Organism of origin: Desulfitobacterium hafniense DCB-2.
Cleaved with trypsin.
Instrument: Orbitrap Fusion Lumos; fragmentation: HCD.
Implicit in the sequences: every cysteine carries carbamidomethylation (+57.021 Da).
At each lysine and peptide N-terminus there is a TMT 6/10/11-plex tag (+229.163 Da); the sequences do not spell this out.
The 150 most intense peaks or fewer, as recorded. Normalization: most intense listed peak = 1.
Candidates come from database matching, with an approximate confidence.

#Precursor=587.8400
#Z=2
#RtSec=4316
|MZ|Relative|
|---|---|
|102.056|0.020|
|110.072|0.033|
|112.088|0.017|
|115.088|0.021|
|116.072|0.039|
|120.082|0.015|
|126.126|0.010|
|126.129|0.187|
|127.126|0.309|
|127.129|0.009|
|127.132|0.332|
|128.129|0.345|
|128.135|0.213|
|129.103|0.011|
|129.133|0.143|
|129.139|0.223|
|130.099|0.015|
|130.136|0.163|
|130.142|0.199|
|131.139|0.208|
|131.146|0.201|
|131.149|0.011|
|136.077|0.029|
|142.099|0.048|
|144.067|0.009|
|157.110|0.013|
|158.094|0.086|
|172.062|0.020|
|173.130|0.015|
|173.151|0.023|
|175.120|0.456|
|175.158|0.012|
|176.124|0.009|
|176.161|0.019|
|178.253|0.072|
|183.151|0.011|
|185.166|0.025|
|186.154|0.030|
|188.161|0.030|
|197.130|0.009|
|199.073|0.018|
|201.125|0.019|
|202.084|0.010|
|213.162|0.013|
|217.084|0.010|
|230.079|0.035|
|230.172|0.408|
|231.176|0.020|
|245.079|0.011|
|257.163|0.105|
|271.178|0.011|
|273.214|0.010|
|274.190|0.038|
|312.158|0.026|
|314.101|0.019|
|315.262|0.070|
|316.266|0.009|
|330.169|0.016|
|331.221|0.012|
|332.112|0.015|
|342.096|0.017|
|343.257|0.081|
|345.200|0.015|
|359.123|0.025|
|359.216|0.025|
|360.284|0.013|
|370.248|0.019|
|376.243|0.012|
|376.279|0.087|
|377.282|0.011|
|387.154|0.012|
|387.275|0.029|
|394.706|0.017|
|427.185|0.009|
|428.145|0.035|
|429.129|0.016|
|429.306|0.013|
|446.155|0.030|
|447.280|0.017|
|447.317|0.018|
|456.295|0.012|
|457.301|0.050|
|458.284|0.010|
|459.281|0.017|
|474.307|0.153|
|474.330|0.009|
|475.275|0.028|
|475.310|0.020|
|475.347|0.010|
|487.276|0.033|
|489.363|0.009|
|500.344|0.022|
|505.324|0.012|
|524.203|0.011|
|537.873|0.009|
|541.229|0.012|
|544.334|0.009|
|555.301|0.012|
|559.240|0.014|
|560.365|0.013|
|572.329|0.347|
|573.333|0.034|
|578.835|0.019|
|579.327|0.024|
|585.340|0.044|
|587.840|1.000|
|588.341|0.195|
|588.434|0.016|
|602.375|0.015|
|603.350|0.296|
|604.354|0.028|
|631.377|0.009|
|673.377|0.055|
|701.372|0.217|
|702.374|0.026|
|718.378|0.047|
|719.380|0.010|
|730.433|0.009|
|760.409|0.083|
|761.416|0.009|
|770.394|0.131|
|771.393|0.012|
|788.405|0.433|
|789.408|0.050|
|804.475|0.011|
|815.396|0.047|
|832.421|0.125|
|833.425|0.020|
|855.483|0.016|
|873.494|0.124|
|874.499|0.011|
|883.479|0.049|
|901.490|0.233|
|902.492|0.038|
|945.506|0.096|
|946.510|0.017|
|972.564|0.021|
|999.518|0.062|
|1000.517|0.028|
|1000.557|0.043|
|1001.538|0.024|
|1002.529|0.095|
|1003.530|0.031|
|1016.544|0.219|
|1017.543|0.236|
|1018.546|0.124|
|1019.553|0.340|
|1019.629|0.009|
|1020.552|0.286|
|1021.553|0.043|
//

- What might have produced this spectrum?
  LNDESLVR
How sure: 0.99
Alternatives: none close

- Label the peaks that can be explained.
  * 587.840 = parent^2
* 175.120 = y1
* 788.405 = b5
* 230.172 = cleaved tag
* 572.329 = b3
* 128.129 = tag reporter
* 127.132 = tag reporter
* 127.126 = tag reporter
* 603.350 = y5
* 901.490 = b6
* 129.139 = tag reporter
* 701.372 = b4
* 128.135 = tag reporter
* 131.139 = tag reporter
* 131.146 = tag reporter
* 130.142 = tag reporter
* 588.341 = parent^2 iso1
* 126.129 = tag reporter
* 130.136 = tag reporter
* 474.307 = y4
* 129.133 = tag reporter
* 770.394 = b5-18
* 832.421 = y7
* 873.494 = a6
* 257.163 = y2-17
* 158.094 = y1-17
* 760.409 = a5
* 343.257 = b1
* 315.262 = a1
* 673.377 = a4
* 789.408 = b5 iso1
* 457.301 = b2
* 883.479 = b6-18
* 718.378 = y6
* 815.396 = y7-17
* 585.340 = y5-18
* 1000.557 = b7
* 902.492 = b6 iso1
* 274.190 = y2
* 230.079 = ND internal
* 573.333 = b3 iso1
* 446.155 = NDES internal
* 387.275 = y3
* 604.354 = y5 iso1
* 312.158 = ESL-18 internal
* 702.374 = b4 iso1
* 185.166 = LV-28 internal
* 359.123 = NDE internal
* 579.327 = parent-17^2
* 972.564 = a7
* 833.425 = y7 iso1
* 475.310 = y4 iso1
* 102.056 = Imm-E
* 231.176 = cleaved tag iso1
* 370.248 = y3-17
* 201.125 = SL internal
* 314.101 = DES-18 internal
* 578.835 = parent-18^2
* 199.073 = ES-18 internal
* 112.088 = Imm-R-17
* 330.169 = ESL internal
* 173.130 = SL-28 internal
* 332.112 = DES internal
* 157.110 = y1-18
* 213.162 = LV internal
* 429.306 = a2
* 555.301 = b3-17
* 456.295 = y4-18
* 771.393 = b5-18 iso1
* 131.149 = tag reporter
* 245.079 = DE internal
* 874.499 = a6 iso1
* 719.380 = y6 iso1
* 202.084 = ND-28 internal
* 126.126 = tag reporter
* 217.084 = ES internal
* 544.334 = a3
* 176.124 = y1 iso1
* 761.416 = a5 iso1
* 127.129 = tag reporter
* 316.266 = a1 iso1